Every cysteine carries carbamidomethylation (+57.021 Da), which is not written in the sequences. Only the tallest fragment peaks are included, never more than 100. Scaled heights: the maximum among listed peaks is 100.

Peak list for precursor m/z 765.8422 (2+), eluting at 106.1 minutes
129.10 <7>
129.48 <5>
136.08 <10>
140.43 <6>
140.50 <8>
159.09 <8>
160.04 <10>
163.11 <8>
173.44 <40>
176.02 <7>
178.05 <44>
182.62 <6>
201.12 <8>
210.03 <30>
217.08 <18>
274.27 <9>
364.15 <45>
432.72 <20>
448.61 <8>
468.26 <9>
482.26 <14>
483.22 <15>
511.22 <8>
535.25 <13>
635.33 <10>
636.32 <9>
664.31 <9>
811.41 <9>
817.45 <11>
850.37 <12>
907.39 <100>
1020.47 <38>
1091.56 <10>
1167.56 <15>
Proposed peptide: TDFFIGGEEGMAEK (confidence 0.99)
Modifications: none
Elemental formula: C67H99N15O24S
Intensity explained: 48%
Backbone bonds with an ion: 7 of 13
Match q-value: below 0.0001
From protein: Nuclear migration protein nudC (NUDC, Q9Y266)
Location: 40-53
Observed mass: 1529.670 Da
Peak identities: 129.10 = y1-H2O, 217.08 = b2, 364.15 = b3, 483.22 = a4, 511.22 = b4, 535.25 = y5, 664.31 = y6, 850.37 = y8, 907.39 = y9, 1020.47 = y10, 1167.56 = y11

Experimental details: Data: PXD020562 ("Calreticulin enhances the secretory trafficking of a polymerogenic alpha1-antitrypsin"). The sample is from Homo sapiens. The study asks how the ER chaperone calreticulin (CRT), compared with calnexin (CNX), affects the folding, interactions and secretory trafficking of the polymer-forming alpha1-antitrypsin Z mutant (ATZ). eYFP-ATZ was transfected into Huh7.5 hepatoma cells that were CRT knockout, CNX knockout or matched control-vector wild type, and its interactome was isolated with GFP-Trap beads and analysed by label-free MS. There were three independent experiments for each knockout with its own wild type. Protease: trypsin. Precursor fragmentation: HCD.